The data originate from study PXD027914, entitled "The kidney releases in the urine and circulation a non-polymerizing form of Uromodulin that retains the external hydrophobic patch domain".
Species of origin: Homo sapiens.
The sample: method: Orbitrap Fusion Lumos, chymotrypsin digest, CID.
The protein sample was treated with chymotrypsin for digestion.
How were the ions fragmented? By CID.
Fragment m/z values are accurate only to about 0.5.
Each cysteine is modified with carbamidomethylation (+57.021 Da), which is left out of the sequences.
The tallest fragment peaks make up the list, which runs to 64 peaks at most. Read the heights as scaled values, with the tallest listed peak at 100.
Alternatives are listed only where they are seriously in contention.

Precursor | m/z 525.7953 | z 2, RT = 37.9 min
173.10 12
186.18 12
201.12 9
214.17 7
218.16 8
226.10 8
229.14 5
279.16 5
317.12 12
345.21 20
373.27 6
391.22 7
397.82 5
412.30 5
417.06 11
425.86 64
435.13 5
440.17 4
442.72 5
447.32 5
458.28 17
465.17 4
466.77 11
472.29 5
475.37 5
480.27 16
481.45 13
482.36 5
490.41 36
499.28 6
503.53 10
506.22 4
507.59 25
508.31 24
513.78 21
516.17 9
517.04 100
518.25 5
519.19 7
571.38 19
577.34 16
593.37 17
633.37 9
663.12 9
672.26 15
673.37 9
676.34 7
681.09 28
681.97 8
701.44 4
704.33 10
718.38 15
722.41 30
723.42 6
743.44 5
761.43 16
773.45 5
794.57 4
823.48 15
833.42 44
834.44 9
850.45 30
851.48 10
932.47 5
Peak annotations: a2 173.10; b2 201.12; y2 218.16; y7^2+ 425.86; b4-18 440.17; b4 458.28; y4 480.27; prec-18^2+ 517.04; b5 571.38; y5 593.37; b6-17 701.44; b6 718.38; y6 722.41; y6 isotope 723.42; b7 833.42; b7 isotope 834.44; y7 850.45; y7 isotope 851.48
Putative peptide: SIKEIFDKA (very high, 99%)
Modifications: none | Theoretical neutral mass: 1049.5757 Da | Intensity explained: 47% | Bonds covered: 6 of 8